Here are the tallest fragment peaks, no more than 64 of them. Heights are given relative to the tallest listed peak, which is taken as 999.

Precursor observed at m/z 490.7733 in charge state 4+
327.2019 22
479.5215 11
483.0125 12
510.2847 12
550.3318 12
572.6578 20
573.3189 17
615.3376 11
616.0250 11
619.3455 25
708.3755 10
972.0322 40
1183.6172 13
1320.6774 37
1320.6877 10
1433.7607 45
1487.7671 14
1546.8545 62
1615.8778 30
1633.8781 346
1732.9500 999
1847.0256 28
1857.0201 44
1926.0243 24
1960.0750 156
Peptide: NIVSILHVYSSLNHVHK [fairly high, 90%]
PTMs: none
Chemical formula: C89H142N26O24
Precursor error: -2.5 ppm
Backbone bonds with an ion: 6 of 16
Order not fixed by the main ion series: N1-I2, V8-K17
Fragment matches: 1732.95 y15+, 1633.88 y14+, 1960.08 prec+, 1546.85 y13+, 1433.76 y12+, 1320.68 y11+, 1615.88 y14-H2O+, 327.20 b3+, 1183.62 y10+, 708.38 y12-H2O++

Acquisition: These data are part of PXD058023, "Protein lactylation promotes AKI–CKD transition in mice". The material is from Mus musculus. Peptides were produced with trypsin as the protease. These spectra were measured on timsTOF Pro. Charge deconvolution was applied to those fragments whose charge was readable.